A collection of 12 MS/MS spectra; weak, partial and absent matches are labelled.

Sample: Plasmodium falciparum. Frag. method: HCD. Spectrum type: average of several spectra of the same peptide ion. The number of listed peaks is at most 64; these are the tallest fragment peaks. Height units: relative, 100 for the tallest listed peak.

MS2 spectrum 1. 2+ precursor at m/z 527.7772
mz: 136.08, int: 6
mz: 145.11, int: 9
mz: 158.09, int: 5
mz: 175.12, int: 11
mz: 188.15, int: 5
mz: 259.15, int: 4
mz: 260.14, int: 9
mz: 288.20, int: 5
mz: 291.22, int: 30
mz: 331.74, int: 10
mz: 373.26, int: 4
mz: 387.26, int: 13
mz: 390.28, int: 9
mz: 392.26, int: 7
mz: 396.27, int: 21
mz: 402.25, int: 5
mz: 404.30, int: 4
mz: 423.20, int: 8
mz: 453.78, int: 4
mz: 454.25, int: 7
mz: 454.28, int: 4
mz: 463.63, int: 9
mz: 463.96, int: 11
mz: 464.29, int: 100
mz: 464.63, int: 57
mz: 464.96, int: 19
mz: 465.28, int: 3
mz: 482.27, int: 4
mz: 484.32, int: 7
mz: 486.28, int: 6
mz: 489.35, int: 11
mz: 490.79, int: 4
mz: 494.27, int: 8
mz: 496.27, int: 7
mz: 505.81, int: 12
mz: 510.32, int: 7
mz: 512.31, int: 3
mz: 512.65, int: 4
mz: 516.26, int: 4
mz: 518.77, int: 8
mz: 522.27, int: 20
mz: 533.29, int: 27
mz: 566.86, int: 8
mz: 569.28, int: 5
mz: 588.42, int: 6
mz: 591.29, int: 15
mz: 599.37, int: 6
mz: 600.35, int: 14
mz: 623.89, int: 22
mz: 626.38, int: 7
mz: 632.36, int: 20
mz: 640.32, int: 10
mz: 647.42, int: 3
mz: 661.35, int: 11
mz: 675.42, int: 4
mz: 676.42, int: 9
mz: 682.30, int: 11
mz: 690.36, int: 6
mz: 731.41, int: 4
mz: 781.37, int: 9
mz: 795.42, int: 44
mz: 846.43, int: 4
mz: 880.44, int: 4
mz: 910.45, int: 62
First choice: [+144.1021]-DYVC[+57.0215]VVR
Reliability: confident, 99%
Cleavages seen: 6 of 6
Fragment assignments:
136.08  Y immonium
145.11  whole tag
158.09  y(1)-NH3
175.12  y(1)
260.14  b(1)
373.26  y(3)
423.20  b(2)
494.27  a(3)
516.26  y(4)-NH3
518.77  parent-H2O++
522.27  b(3)
533.29  y(4)
632.36  y(5)
682.30  b(4)
781.37  b(5)
795.42  y(6)
880.44  b(6)

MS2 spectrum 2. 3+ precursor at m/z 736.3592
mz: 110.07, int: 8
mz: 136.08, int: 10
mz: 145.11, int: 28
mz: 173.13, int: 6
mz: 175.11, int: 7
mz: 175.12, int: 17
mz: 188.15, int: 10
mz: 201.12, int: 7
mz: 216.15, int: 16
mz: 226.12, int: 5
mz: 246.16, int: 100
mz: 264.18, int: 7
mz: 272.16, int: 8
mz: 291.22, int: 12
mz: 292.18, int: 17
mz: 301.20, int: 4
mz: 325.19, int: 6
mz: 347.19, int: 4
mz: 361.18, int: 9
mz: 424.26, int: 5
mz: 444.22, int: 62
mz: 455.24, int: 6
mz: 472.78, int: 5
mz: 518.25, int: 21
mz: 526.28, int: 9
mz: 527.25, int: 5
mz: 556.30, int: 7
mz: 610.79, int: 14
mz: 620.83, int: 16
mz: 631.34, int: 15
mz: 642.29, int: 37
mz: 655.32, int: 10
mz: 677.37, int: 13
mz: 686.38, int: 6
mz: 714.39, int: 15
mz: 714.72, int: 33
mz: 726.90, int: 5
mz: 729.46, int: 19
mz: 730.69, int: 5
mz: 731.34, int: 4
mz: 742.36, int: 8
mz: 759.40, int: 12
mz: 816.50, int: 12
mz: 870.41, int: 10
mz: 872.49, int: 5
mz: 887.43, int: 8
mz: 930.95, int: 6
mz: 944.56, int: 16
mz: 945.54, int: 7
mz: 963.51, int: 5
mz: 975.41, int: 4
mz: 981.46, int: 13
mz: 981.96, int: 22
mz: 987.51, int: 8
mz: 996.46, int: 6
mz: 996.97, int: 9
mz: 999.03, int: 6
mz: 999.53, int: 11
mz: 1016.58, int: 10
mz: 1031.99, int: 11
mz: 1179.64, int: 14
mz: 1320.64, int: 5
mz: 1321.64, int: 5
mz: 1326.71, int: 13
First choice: [+144.1021]-AMGNLQIDFADPSRADDAR
Reliability: confident, 99%
Cleavages seen: 11 of 18
Fragment assignments:
145.11  whole tag
175.12  y(1)
188.15  a(1)
216.15  b(1)
246.16  y(2)
347.19  b(2)
361.18  y(3)
444.22  y(8)++
518.25  b(4)
527.25  internal-PSRAD
610.79  y(11)++
631.34  b(5)
642.29  internal-PSRADD
730.69  parent-NH3+++
759.40  b(6)
870.41  y(8)-NH3
872.49  b(7)
887.43  y(8)
930.95  y(17)++
981.46  b(17)++
981.96  b(17)++ isotope
987.51  b(8)
996.46  y(18)++
996.97  y(18)++ isotope
1320.64  b(11)
1321.64  b(11) isotope

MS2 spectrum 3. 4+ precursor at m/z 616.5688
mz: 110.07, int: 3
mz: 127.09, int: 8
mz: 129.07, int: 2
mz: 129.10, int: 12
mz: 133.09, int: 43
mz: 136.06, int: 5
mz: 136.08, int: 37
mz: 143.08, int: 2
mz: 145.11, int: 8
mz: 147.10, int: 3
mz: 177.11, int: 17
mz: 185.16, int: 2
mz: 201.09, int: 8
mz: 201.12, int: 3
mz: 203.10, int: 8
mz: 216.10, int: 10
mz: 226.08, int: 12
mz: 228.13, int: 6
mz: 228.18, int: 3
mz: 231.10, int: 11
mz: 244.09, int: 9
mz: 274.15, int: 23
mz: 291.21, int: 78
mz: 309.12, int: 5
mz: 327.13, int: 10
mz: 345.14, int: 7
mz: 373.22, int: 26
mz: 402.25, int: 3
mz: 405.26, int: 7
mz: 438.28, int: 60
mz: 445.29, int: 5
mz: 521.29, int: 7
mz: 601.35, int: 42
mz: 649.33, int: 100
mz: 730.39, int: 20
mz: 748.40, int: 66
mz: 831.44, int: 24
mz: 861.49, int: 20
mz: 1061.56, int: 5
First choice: [+144.1021]-EVFEVLAENTENITEYFK[+144.1021]
Reliability: confident, 99%
Cleavages seen: 11 of 17
Fragment assignments:
136.08  Y immonium
145.11  whole tag
201.09  internal-AE
203.10  internal-TE-CO
216.10  internal-NT
226.08  internal-EN-H2O
228.13  internal-NI
231.10  internal-TE
244.09  internal-EN
274.15  b(1)
291.21  y(1)
327.13  internal-ENT-H2O
345.14  internal-ENT
373.22  b(2)
438.28  y(2)
601.35  y(3)
649.33  b(4)
730.39  y(4)
748.40  b(5)
831.44  y(5)
861.49  b(6)
1061.56  b(8)

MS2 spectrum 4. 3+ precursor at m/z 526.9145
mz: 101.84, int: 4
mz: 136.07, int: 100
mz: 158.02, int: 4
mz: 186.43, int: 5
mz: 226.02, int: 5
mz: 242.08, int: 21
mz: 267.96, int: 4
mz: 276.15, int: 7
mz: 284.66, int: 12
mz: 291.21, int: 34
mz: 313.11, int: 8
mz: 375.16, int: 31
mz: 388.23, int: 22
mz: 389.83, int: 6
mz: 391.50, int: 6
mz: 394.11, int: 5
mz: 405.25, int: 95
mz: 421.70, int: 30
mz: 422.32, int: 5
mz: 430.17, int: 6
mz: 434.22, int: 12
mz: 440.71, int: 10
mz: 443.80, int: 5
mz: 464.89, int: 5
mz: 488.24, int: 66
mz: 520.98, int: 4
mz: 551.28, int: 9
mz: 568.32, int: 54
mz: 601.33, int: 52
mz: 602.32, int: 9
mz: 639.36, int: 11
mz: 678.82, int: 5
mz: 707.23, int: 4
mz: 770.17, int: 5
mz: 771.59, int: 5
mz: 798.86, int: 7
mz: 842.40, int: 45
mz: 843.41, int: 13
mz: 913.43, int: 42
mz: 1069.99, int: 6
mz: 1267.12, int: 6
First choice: [+144.1021]-DDIIGS[+79.9663]DAYNK[+144.1021]
Reliability: confident, 99%
Cleavages seen: 6 of 10
Fragment assignments:
136.07  Y immonium
276.15  y(3)-NH3++
284.66  y(3)++
291.21  y(1)
375.16  b(2)
388.23  y(2)-NH3
405.25  y(2)
440.71  y(7)-H3PO4++
488.24  b(3)
568.32  y(3)
601.33  b(4)
602.32  b(4) isotope
842.40  b(7)-H3PO4
843.41  b(7)-H3PO4 isotope
913.43  b(8)-H3PO4

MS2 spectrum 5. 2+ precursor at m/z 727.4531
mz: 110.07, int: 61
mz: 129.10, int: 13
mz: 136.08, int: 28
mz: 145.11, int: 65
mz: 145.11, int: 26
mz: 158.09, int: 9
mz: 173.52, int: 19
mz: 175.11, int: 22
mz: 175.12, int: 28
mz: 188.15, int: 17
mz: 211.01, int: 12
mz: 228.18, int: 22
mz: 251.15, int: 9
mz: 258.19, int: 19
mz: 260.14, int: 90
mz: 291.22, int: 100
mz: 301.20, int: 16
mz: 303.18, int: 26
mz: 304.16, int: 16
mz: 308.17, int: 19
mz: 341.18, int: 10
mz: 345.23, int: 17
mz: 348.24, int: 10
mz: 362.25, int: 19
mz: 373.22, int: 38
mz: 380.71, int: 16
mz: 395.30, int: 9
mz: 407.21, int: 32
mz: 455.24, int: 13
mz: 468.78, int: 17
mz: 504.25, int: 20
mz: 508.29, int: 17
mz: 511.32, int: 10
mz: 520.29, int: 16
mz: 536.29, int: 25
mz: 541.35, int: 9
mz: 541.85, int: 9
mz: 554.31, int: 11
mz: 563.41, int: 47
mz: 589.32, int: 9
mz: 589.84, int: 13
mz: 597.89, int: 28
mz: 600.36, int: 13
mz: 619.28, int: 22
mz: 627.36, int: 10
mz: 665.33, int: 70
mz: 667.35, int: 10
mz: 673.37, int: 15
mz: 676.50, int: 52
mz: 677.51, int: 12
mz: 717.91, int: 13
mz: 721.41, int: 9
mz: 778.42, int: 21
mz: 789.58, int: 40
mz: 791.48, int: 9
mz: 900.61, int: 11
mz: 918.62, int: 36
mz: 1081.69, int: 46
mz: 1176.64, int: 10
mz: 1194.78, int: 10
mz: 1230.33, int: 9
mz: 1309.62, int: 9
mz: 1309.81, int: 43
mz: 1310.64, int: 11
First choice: [+144.1021]-DIYEILK[+144.1021]K[+144.1021]
Reliability: likely, 70%
Not ruled out: [+144.1021]-DIYELIK[+144.1021]K[+144.1021] (unlikely, 30%)
Fragment assignments (top candidate):
136.08  Y immonium
145.11  whole tag
260.14  b(1)
291.22  y(1)
345.23  a(2)
373.22  b(2)
395.30  y(4)++
508.29  a(3)
536.29  b(3)
541.35  y(6)++
541.85  y(6)++ isotope
563.41  y(2)
597.89  y(7)++
665.33  b(4)
676.50  y(3)
677.51  y(3) isotope
778.42  b(5)
789.58  y(4)
900.61  y(5)-H2O
918.62  y(5)
1081.69  y(6)
1194.78  y(7)

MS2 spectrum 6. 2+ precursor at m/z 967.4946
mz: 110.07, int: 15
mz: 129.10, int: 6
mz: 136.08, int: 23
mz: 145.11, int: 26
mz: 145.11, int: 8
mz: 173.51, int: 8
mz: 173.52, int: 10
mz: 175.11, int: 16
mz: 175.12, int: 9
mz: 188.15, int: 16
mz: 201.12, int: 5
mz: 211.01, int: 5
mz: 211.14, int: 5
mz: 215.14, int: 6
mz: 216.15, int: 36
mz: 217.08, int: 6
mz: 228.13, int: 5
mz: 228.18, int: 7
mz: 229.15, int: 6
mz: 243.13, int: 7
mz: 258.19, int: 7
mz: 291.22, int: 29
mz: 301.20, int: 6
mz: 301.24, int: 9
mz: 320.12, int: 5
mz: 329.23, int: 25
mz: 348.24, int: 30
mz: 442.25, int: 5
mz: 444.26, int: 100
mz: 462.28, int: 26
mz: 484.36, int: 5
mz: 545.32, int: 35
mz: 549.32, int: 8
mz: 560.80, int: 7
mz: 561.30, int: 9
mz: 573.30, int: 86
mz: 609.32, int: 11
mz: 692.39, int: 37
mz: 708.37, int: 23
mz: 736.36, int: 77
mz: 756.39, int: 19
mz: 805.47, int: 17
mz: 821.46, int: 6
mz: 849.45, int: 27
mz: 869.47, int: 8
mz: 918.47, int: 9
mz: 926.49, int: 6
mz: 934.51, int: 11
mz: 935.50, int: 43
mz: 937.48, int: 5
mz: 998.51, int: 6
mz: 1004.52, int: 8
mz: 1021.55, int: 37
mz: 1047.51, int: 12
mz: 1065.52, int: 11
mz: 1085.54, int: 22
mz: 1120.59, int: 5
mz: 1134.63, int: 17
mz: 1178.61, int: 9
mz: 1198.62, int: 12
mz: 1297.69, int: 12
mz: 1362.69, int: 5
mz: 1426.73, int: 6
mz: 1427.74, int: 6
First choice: [+144.1021]-AIDEYISEIFM[+15.9949]NGK[+144.1021]
Reliability: confident, 99%
Cleavages seen: 13 of 13
Fragment assignments:
136.08  Y immonium
145.11  whole tag
188.15  a(1)
201.12  internal-IS
215.14  internal-EI-CO
216.15  b(1)
217.08  internal-SE
243.13  internal-EI
291.22  y(1)
301.24  a(2)
329.23  b(2)
348.24  y(2)
444.26  b(3)
462.28  y(3)
545.32  y(4)-CH4SO
573.30  b(4)
609.32  y(4)
692.39  y(5)-CH4SO
708.37  a(5)
736.36  b(5)
756.39  y(5)
805.47  y(6)-CH4SO
821.46  a(6)
849.45  b(6)
869.47  y(6)
918.47  b(7)-H2O
934.51  y(7)-CH4SO
935.50  parent-CH4SO++
998.51  y(7)
1021.55  y(8)-CH4SO
1047.51  b(8)-H2O
1065.52  b(8)
1085.54  y(8)
1134.63  y(9)-CH4SO
1178.61  b(9)
1198.62  y(9)
1297.69  y(10)-CH4SO
1426.73  y(11)-CH4SO
1427.74  y(11)-CH4SO isotope

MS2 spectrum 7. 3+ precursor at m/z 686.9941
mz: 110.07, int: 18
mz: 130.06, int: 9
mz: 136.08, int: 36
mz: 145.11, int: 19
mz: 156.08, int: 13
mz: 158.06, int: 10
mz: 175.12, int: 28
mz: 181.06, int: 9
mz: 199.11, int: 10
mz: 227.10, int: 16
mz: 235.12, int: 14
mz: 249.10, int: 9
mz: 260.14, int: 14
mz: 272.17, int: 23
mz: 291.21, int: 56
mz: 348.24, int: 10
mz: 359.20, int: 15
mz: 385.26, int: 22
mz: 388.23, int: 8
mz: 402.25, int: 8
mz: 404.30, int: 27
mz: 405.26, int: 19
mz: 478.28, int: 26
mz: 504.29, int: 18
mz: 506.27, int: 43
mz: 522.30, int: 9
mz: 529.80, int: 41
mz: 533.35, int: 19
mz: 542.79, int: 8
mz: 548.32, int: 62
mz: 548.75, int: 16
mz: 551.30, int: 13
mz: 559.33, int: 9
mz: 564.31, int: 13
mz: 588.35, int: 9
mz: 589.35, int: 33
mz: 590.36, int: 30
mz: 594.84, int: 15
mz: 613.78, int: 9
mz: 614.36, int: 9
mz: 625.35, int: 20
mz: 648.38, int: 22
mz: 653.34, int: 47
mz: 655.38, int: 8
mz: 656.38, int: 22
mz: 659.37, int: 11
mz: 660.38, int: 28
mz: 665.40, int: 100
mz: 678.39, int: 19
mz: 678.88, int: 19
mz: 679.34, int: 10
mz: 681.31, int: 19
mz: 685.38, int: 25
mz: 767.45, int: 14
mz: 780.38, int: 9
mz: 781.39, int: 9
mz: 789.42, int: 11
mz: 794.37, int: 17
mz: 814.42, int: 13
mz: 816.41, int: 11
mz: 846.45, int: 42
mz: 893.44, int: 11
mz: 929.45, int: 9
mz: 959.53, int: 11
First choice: [+144.1021]-DVFFYQADDEHYIPR
Reliability: confident, 99%
Cleavages seen: 12 of 14
Fragment assignments:
110.07  H immonium
136.08  Y immonium
145.11  whole tag
175.12  y(1)
260.14  b(1)
272.17  y(2)
359.20  b(2)
385.26  y(3)
478.28  a(3)
506.27  b(3)
548.32  y(4)
613.78  y(10)-NH3++
625.35  a(4)
653.34  b(4)
681.31  parent-NH3+++
685.38  y(5)
814.42  y(6)
816.41  b(5)
929.45  y(7)

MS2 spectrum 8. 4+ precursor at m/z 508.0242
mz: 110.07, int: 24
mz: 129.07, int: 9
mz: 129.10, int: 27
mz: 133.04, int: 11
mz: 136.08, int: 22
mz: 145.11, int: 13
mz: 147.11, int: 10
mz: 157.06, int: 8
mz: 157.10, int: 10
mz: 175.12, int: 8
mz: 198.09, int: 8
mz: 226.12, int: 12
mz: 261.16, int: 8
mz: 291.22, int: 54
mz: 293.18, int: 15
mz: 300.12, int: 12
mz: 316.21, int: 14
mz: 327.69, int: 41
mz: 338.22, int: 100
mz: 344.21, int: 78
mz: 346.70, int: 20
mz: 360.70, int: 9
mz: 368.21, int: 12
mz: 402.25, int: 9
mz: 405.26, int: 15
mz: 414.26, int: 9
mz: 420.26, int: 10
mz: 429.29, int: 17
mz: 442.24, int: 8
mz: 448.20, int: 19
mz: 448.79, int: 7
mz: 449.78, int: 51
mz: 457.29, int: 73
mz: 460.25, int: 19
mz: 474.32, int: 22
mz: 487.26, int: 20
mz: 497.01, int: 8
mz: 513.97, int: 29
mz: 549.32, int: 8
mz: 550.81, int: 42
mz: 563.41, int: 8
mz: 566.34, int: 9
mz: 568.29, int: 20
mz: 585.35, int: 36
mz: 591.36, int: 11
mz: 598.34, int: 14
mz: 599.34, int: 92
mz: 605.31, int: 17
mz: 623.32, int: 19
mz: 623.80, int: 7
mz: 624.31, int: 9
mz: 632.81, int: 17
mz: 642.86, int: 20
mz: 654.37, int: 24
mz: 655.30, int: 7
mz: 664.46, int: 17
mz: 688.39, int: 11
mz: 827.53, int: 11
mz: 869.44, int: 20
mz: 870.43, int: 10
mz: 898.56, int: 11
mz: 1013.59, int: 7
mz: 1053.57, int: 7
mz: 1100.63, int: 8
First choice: [+144.1021]-AGALQC[+57.0215]SPSDAYTK[+144.1021]K[+144.1021]
Reliability: confident, 99%
Cleavages seen: 12 of 14
Fragment assignments:
129.07  internal-GA
133.04  C(cam) immonium
136.08  Y immonium
145.11  whole tag
291.22  y(1)
300.12  internal-PSD
316.21  a(3)
344.21  b(3)
405.26  y(4)-H2O++
414.26  y(4)++
429.29  a(4)
449.78  y(5)++
457.29  b(4)
550.81  y(7)++
563.41  y(2)
585.35  b(5)
599.34  y(8)++
642.86  y(9)++
664.46  y(3)
827.53  y(4)
898.56  y(5)
1013.59  y(6)
1100.63  y(7)

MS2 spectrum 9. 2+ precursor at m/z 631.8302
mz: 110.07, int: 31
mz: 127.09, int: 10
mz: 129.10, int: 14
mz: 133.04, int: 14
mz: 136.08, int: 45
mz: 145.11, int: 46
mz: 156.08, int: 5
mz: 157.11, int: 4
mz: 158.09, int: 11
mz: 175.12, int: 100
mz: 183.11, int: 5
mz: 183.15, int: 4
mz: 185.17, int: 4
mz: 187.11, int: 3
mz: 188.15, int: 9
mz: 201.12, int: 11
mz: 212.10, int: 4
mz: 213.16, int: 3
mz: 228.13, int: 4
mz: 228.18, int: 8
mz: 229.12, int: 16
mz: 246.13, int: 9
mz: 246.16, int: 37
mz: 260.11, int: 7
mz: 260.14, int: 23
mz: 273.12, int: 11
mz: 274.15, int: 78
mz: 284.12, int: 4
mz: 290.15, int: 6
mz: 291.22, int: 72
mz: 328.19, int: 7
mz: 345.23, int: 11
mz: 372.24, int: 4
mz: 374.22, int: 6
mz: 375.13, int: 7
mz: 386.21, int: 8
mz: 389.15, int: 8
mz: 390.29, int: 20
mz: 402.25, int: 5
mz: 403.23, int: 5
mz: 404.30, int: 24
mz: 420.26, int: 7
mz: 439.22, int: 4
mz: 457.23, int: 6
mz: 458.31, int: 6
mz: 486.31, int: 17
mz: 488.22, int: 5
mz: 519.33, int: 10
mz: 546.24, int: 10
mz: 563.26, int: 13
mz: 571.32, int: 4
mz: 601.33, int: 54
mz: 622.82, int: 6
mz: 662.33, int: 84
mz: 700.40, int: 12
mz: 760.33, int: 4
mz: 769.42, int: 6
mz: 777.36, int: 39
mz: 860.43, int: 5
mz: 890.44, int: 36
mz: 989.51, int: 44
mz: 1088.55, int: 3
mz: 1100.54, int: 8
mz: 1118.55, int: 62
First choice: [+144.1021]-EVIDVC[+57.0215]LDR
Reliability: confident, 99%
Cleavages seen: 8 of 8
Fragment assignments:
133.04  C(cam) immonium
145.11  whole tag
157.11  y(1)-H2O
158.09  y(1)-NH3
175.12  y(1)
185.17  internal-VI-CO
201.12  internal-ID-CO
213.16  internal-VI
229.12  internal-ID
246.16  a(1)
260.11  internal-VC[+57.0215]
273.12  y(2)-NH3
274.15  b(1)
290.15  y(2)
328.19  internal-VID
345.23  a(2)
375.13  internal-DVC[+57.0215]
386.21  y(3)-NH3
389.15  internal-C[+57.0215]LD
403.23  y(3)
458.31  a(3)
486.31  b(3)
488.22  internal-IDVC[+57.0215]
546.24  y(4)-NH3
563.26  y(4)
601.33  b(4)
622.82  parent-H2O++
662.33  y(5)
700.40  b(5)
760.33  y(6)-NH3
777.36  y(6)
860.43  b(6)
890.44  y(7)
989.51  y(8)
1088.55  b(8)

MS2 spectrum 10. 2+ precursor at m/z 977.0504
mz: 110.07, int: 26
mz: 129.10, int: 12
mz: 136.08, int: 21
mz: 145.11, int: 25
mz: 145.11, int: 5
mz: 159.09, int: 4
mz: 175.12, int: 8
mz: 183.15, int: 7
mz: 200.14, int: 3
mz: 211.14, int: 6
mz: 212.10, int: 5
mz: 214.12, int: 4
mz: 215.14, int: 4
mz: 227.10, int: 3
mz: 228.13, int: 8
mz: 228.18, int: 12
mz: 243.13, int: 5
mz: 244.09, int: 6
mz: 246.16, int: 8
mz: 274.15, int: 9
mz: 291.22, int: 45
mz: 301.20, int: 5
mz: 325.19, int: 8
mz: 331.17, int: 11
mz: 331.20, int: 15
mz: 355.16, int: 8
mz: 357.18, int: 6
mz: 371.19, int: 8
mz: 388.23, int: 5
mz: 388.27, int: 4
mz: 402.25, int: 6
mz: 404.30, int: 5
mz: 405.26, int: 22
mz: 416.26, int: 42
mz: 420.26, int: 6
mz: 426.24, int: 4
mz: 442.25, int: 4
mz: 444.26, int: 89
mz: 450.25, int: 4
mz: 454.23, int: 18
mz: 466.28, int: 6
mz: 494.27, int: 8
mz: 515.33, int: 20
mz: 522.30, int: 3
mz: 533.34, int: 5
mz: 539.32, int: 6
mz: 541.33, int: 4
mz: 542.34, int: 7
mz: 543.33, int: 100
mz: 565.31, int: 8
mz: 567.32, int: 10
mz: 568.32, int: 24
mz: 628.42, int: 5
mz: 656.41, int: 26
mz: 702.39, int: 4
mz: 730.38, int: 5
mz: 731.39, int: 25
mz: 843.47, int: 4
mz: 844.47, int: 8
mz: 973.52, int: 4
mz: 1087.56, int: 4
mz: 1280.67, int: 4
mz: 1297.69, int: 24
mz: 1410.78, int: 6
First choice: [+144.1021]-EGLVIPLNEIYYNK[+144.1021]
Reliability: confident, 99%
Cleavages seen: 12 of 13
Fragment assignments:
136.08  Y immonium
145.11  whole tag
183.15  internal-IP-CO
200.14  internal-LN-CO
211.14  internal-IP
215.14  internal-EI-CO
228.13  internal-LN
243.13  internal-EI
244.09  internal-NE
246.16  a(1)
274.15  b(1)
291.22  y(1)
325.19  internal-PLN
331.17  b(2)
357.18  internal-LNE
388.23  y(2)-NH3
405.26  y(2)
416.26  a(3)
444.26  b(3)
454.23  internal-PLNE
515.33  a(4)
543.33  b(4)
567.32  internal-PLNEI
568.32  y(3)
628.42  a(5)
656.41  b(5)
730.38  internal-PLNEIY
731.39  y(4)
844.47  y(5)
973.52  y(6)
1087.56  y(7)
1280.67  y(9)-NH3
1297.69  y(9)
1410.78  y(10)

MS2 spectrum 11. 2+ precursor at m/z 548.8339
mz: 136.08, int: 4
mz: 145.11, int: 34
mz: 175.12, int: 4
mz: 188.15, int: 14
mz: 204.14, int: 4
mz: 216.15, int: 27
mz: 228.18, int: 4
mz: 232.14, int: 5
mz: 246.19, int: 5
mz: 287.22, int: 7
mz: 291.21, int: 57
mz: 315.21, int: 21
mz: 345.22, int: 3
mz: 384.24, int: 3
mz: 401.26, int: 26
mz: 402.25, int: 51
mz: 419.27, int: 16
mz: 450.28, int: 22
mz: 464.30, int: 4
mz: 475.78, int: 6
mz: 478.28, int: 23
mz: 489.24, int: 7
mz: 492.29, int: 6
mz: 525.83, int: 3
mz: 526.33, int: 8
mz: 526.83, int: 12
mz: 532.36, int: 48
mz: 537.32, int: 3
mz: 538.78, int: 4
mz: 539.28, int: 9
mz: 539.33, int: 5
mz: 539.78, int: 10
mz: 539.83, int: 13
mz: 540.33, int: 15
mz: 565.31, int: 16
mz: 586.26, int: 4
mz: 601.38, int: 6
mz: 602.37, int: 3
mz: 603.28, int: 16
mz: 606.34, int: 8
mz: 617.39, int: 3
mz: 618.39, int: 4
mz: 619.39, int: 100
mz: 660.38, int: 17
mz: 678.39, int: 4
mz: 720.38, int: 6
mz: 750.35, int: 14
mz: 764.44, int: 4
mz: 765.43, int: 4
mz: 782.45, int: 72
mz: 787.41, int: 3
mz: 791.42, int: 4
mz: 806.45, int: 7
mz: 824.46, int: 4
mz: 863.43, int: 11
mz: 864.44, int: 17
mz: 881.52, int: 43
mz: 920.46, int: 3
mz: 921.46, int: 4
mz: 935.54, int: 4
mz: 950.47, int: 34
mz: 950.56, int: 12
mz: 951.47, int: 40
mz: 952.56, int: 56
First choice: [+144.1021]-AVYSLQK[+144.1021]
Reliability: confident, 99%
Cleavages seen: 6 of 6
Fragment assignments:
136.08  Y immonium
145.11  whole tag
188.15  a(1)
216.15  b(1)
287.22  a(2)
291.21  y(1)
315.21  b(2)
401.26  y(2)-H2O
402.25  y(2)-NH3
419.27  y(2)
450.28  a(3)
478.28  b(3)
532.36  y(3)
537.32  a(4)
539.83  parent-H2O++
540.33  parent-NH3++
565.31  b(4)
601.38  y(4)-H2O
602.37  y(4)-NH3
619.39  y(4)
660.38  b(5)-H2O
678.39  b(5)
764.44  y(5)-H2O
782.45  y(5)
806.45  b(6)
881.52  y(6)

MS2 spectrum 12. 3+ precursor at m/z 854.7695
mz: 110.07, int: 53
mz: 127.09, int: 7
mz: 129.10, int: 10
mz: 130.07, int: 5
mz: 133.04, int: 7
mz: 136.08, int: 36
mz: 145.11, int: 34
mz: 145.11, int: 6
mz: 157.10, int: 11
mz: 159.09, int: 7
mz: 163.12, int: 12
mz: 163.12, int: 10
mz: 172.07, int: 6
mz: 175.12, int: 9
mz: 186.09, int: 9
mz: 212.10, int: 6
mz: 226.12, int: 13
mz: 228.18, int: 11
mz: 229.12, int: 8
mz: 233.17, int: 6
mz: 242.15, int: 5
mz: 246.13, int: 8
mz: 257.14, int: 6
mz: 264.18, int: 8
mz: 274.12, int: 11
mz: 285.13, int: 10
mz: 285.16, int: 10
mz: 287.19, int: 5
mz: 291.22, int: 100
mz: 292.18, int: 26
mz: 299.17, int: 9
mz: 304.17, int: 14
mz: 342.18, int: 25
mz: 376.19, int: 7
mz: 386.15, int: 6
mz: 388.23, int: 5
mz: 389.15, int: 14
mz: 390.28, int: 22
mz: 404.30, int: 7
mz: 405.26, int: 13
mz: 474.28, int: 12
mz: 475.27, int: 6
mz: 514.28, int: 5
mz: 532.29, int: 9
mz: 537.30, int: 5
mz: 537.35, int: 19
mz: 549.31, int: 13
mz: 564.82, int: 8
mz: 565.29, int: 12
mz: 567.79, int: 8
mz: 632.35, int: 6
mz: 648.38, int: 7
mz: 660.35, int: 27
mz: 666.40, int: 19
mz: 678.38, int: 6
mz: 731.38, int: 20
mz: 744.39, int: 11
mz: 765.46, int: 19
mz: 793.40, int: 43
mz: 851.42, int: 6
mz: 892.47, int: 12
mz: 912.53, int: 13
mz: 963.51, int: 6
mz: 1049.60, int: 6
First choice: [+144.1021]-FIC[+57.0215]LDVANGYSEHFVEFVK[+144.1021]
Reliability: confident, 99%
Cleavages seen: 14 of 18
Fragment assignments:
110.07  H immonium
133.04  C(cam) immonium
136.08  Y immonium
145.11  whole tag
172.07  internal-NG
186.09  internal-AN
229.12  internal-LD
246.13  internal-IC[+57.0215]-CO
257.14  internal-HF-CO
264.18  a(1)
274.12  internal-IC[+57.0215]
285.13  internal-HF
285.16  internal-VAN
291.22  y(1)
292.18  b(1)
342.18  internal-VANG
376.19  internal-FVE
389.15  internal-C[+57.0215]LD
390.28  y(2)
405.26  b(2)
537.30  a(3)
537.35  y(3)
565.29  b(3)
648.38  y(4)-H2O
666.40  y(4)
678.38  b(4)
765.46  y(5)
793.40  b(5)
892.47  b(6)
912.53  y(6)
963.51  b(7)
1049.60  y(7)